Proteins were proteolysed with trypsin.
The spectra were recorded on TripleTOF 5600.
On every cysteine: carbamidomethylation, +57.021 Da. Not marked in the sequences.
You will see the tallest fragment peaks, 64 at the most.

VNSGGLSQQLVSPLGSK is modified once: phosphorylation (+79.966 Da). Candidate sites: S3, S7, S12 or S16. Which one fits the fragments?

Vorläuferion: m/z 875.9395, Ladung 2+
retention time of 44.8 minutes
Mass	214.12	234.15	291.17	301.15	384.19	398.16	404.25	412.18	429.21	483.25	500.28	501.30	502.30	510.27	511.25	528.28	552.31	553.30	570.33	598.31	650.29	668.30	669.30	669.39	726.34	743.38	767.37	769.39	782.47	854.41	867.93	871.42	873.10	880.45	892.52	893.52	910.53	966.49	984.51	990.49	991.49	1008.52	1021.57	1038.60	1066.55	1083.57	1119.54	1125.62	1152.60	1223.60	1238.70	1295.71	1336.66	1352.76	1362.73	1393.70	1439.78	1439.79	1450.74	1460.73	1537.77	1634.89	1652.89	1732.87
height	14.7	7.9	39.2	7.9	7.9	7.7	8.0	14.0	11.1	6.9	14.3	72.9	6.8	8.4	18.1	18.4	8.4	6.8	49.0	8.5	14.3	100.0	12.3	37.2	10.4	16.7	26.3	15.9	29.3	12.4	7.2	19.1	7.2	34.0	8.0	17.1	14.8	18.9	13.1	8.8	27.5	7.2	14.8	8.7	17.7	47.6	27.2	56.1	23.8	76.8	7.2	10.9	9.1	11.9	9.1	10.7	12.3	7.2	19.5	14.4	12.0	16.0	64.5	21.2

The modification is placed on S12, which gives VNSGGLSQQLVS(+79.97)PLGSK. Ion evidence (y3 at 291.17, y5 at 501.30 and b14 at 1460.73) fits S12, not S16. y6 at 668.30, y8 at 880.45 and b11 at 1083.57: consistent with S12, not with S7. Judged by y6 at 668.30, b11 at 1083.57 and y11 at 1223.60, the fit is to S12 and not to S3.

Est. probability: 99%
Peak identities:
234.15	y2
291.17	y3
404.25	y4
501.30	y5
668.30	y6
767.37	y7
880.45	y8
1008.52	y9
1223.60	y11
1393.70	y13
1450.74	y14
1537.77	y15
769.39	y15++
214.12	b2
301.15	b3
528.28	b6
743.38	b8
871.42	b9
984.51	b10
1083.57	b11
1460.73	b14
570.33	y6-H3PO4
650.29	y6-H2O
669.39	y7-H3PO4
782.47	y8-H3PO4
910.53	y9-H3PO4
990.49	y9-H2O
991.49	y9-NH3
1038.60	y10-H3PO4
1119.54	y10-NH3
1125.62	y11-H3PO4
1238.70	y12-H3PO4
1295.71	y13-H3PO4
1352.76	y14-H3PO4
1439.78	y15-H3PO4
398.16	b5-NH3
510.27	b6-H2O
511.25	b6-NH3
726.34	b8-NH3
854.41	b9-NH3
966.49	b10-H2O
1066.55	b11-NH3
1152.60	b12-H3PO4
1362.73	b14-H3PO4
500.28	a6